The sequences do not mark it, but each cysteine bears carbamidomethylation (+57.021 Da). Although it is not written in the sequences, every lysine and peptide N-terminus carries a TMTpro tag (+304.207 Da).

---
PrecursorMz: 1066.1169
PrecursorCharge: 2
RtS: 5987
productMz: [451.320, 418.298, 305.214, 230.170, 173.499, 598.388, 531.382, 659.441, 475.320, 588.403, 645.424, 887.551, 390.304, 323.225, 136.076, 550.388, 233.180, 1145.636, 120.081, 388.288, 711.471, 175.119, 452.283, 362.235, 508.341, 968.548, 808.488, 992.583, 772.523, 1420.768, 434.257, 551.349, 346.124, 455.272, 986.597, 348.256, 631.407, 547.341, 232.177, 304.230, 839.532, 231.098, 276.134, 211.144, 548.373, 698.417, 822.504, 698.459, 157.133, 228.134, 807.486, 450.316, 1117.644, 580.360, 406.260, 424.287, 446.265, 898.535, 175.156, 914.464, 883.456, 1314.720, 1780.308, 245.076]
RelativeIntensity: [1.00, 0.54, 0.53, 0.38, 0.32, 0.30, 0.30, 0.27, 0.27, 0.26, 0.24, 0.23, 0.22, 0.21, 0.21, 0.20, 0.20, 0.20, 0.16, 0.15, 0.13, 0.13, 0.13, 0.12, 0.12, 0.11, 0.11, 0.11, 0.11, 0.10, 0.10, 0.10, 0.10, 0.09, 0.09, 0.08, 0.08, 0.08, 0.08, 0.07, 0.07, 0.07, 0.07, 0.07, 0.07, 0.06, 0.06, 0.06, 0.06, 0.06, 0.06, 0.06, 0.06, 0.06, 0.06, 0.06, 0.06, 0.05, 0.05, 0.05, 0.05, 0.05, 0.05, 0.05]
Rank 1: LLQLDEEFQLFK
Confidence: almost certain
Other possibilities: none
PTMs: only the fixed ones | Elemental formula: C88[13C]14H161N17[15N]4O27 | Monoisotopic mass: 2130.2222 Da | Share of listed intensity explained: 45% | Order taken from the database: none
Peaks accounted for:
y1 451.320
y2 598.388
y3 711.471
y4 839.532
y5 986.597
b1 418.298
b2 531.382
b3 659.441
b4 772.523
b5 887.551
b7 1145.636
b9 1420.768
y4-NH3 822.504
a1 390.304
a7 1117.644
Imm-F 120.081
intact tag 305.214

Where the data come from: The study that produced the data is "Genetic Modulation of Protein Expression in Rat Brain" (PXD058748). Origin (species): Rattus norvegicus. The sample: material: whole brain. The digesting enzyme was trypsin. The instrument was Orbitrap Fusion, and the fragmentation method was HCD.